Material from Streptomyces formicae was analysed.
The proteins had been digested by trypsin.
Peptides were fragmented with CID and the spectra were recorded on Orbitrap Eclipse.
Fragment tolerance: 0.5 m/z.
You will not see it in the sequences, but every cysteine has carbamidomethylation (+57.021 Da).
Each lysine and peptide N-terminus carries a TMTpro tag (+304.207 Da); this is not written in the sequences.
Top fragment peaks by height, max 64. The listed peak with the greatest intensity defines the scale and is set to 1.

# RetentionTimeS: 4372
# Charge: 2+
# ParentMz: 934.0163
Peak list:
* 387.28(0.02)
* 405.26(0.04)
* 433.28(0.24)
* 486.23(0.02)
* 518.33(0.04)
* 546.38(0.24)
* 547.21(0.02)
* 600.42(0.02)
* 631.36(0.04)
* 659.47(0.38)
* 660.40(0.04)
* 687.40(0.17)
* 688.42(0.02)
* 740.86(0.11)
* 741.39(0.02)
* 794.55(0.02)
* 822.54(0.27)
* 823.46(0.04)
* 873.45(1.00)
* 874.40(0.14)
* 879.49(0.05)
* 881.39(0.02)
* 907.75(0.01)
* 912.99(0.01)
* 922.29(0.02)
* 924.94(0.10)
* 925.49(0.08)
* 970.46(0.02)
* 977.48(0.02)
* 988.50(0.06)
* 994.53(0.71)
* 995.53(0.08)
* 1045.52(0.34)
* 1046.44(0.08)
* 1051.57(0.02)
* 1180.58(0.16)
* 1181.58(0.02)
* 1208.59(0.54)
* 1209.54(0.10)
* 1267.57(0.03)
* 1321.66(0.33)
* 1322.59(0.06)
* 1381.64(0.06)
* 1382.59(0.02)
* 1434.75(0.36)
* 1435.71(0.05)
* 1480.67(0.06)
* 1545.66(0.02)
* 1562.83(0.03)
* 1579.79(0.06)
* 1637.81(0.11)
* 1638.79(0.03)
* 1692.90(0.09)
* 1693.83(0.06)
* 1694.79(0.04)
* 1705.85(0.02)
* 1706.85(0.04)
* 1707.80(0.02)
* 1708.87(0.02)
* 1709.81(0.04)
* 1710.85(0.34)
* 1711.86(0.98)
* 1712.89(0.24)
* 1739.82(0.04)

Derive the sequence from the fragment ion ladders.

The uncharged mass of the precursor at m/z 934.0163 (2+) is 1866.018 Da.

y ladder from the C-terminus, baseline water + proton = 19.018:
y ion 387.28: +368.26 = residues not identified by this step
y ion 600.42: +213.14 = a gap that fits G + R, or N + V (order open)
y ion 687.40: +86.98 = S
y ion 873.45: +186.05 = a gap that fits W, or A + D, or E + G, or S + V (order open)
y ion 988.50: +115.05 = D
y ion 1045.52: +57.02 = G
y ion 1208.59: +163.07 = Y
y ion 1321.66: +113.07 = L/I
y ion 1434.75: +113.09 = L/I
Remaining mass between the last y ion and MH+: 432.28 = Q with the terminal +304.21

b ions: N-terminus first, starting mass one proton (1.007):
b1 433.28: +432.27 = Q with the terminal +304.21
b2 546.38: +113.10 = L/I
b3 659.47: +113.09 = L/I
b4 822.54: +163.07 = Y
b5 879.49: +56.95 = G
b6 994.53: +115.04 = D
b7 1051.57: +57.04 = G
b8 1180.58: +129.01 = E
b9 1267.57: +86.99 = S
b10 1381.64: +114.07 = N
b11 1480.67: +99.03 = V
b12 1579.79: +99.12 = V
b13 1692.90: +113.11 = L/I
Delta mass, final b ion to full peptide (MH+ minus water): 156.11 = R

For the matched peptide, QLLYGDGESNVVLR, the calculated mass is 1866.017 Da. Caveat: nothing in these steps tells L from I.

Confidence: very high
Ion assignments:
- y8, 873.45
- b6, 994.53
- y11, 1208.59
- b3, 659.47
- y13, 1434.75
- y10, 1045.52
- y12, 1321.66
- b4, 822.54
- b1, 433.28
- b2, 546.38
- y6, 687.40
- b8, 1180.58
- y8 13C, 874.40
- y11 13C, 1209.54
- precursor-H2O^2+, 924.94
- b13, 1692.90
- y10 13C, 1046.44
- b6 13C, 995.53
- b10, 1381.64
- b13 13C, 1693.83
- b12, 1579.79
- b11, 1480.67
- y12 13C, 1322.59
- y9, 988.50
- y13 13C, 1435.71
- b5, 879.49
- a1, 405.26
- a2, 518.33
- b4 13C, 823.46
- a3, 631.36
- b3 13C, 660.40
- b12-NH3, 1562.83
- b9, 1267.57
- b2 13C, 547.21
- a4, 794.55
- y9-H2O, 970.46
- y5, 600.42
- b6-NH3, 977.48
- b8 13C, 1181.58
- y3, 387.28
- y6 13C, 688.42
- b7, 1051.57
- b10 13C, 1382.59